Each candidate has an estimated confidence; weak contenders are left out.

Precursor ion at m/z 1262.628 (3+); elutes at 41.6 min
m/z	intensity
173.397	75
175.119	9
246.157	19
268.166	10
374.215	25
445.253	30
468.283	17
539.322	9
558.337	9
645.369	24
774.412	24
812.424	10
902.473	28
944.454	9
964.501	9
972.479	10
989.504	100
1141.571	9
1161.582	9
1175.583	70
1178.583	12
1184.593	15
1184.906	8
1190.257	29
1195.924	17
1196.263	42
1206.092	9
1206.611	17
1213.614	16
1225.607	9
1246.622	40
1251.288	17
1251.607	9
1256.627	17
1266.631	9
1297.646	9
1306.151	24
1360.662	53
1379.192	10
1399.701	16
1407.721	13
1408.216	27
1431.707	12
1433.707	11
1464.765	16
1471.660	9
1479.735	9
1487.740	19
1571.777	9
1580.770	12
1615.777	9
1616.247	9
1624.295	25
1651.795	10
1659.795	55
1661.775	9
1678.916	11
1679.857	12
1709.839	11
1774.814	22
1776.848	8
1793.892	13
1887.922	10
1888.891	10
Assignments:
175.119	y1 +R
246.157	y2 +A
374.215	y3 +Q
445.253	y4 +A
558.337	y5 +L
645.369	y6 +S
774.412	y7 +E
902.473	y8 +Q
989.504	y9 +S
1175.583	y10 +W
1246.622	y11 +A
1360.662	y12 +N
1431.707	y13 +A
1659.795	y16 +GNG
1774.814	y17 +D
944.454	y18^2+ +L
1266.631	y24^2+
1379.192	y26^2+ +PK
1407.721	y27^2+ +G
1487.740	y28^2+ +C(cam)
1580.770	y29^2+ +W
1624.295	y30^2+ +S
1195.924	y34^3+
468.283	b5
539.322	b6 +A
812.424	b8 +SW
1464.765	b14
1678.916	b16 +TL
1213.614	b24^2+
1306.151	b26^2+ +NA
1571.777	y29-H2O^2+
1615.777	y30-NH3^2+
1297.646	b26-NH3^2+
1433.707	b28-H2O^2+
1256.627	prec-H2O^3+
268.166	int. PAV
1196.263	y34^3+ iso1
1408.216	y27^2+ iso1
Potential peptides: {"ISPAVASWC(cam)GPKPITLGYLDGNGANAWSQESLAQAR": 0.99}
Calculated mass: 3784.8631 Da
Backbone bonds with an ion: 26 of 35
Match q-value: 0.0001
Source protein: Periplasmic binding protein domain-containing protein (FEAC_28220, A0A0D8FQN3)
Position in protein: 57-92
Species: Ferrimicrobium acidiphilum
Residues the ladder does not order: I1-S2, P3-V5, P11-K12, P13-I14, T15-L16, G17-Y18, G21-G23

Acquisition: The specimen is from Ferrimicrobium acidiphilum DSM 19497. Experimental condition: run type: fraction series; strain: DSM 19497; material: cells; fraction: basic reverse phase fraction 04. Cleavage enzyme: trypsin. Instrument: Orbitrap Fusion (fragmentation by HCD).